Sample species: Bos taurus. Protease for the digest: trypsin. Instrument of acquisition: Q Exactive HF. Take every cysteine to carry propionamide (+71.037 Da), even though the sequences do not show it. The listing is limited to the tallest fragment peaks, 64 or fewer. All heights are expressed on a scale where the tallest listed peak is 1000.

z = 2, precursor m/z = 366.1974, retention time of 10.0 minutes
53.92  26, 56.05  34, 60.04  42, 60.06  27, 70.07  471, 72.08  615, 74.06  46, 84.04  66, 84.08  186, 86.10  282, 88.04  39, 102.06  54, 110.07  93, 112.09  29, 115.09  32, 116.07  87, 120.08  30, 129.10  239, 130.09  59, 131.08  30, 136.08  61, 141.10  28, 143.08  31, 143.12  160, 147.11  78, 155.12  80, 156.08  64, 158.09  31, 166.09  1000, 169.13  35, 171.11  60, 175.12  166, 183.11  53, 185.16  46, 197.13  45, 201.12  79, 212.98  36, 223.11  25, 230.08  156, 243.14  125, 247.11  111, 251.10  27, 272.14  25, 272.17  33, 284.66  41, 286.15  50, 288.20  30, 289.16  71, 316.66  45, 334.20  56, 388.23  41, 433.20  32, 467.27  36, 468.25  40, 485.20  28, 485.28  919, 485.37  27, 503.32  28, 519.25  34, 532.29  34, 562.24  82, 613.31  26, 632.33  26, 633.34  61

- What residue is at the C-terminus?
  Residue: arginine (R).

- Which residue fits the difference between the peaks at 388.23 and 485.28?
  A difference of 97.05 is observed; it matches proline (P), residue mass 97.05.

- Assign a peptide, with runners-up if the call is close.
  {"VM(ox)PVGGR": "99%"}

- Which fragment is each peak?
  y1+ = 175.12, y3+ = 289.16, y4+ = 388.23, y5+ = 485.28, y5++ = 243.14, y6++ = 316.66, b2+ = 247.11, y1-NH3+ = 158.09, y3-NH3+ = 272.14, y5-NH3+ = 468.25, y6-CH4SO++ = 284.66, b2-CH4SO+ = 183.11, P immonium = 70.07, V immonium = 72.08, R-NH3 immonium = 112.09